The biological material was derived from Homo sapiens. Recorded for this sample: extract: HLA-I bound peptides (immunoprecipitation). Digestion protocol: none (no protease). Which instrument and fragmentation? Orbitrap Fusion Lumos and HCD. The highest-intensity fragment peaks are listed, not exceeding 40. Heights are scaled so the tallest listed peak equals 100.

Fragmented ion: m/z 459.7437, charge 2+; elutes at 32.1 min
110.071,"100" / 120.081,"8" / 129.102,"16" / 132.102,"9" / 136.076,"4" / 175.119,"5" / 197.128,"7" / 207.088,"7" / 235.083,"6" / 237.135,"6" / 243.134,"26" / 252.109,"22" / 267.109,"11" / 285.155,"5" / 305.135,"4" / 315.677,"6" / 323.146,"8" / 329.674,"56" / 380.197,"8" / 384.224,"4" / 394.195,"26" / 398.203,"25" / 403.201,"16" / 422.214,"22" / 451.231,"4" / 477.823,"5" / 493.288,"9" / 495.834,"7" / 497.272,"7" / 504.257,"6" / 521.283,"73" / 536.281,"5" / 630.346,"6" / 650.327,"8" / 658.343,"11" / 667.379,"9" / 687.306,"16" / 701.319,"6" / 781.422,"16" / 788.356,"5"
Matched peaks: 132.10 y1, 398.20 y3, 497.27 y4, 667.38 y6, 781.42 y7, 252.11 b2, 323.15 b3, 422.21 b4, 521.28 b5, 658.34 b6, 329.67 b6^2+, 394.20 b7^2+, 243.13 y2-H2O, 380.20 y3-H2O, 235.08 b2-NH3, 305.14 b3-H2O, 504.26 b5-NH3, 493.29 a5, 630.35 a6, 451.23 p-NH3^2+, 237.14 int VH, 267.11 int HE, 285.16 int NAV, 384.22 int NAVV, 110.07 immonium H
ID: HNAVVHEL (0.99)
Modified residues: none; Molecular formula: C40H63N13O12; Theoretical neutral mass: 917.4719 Da; Share of listed intensity explained: 80%; Bond coverage: 7 of 7; Protein's organism: Homo sapiens; Precursor neutral mass: 917.473 Da; Residues whose order the peaks leave open: none